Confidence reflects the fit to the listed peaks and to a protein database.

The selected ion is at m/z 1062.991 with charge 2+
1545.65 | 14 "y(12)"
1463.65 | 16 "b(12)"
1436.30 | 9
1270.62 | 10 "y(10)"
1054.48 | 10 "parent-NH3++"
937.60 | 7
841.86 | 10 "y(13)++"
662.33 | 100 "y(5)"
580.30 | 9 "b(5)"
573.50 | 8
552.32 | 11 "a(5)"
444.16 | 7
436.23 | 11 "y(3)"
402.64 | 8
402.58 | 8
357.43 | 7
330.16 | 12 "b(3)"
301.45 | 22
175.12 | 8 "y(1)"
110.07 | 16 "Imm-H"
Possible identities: {"LSELHC[+57.0215]DQLH[+15.9949]VDPENFR": "35%", "none of these": "65%"}

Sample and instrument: In terms of species, the sample is from Sus scrofa domesticus. The digestion used trypsin. Instrument and fragmentation method: Q Exactive HF, HCD.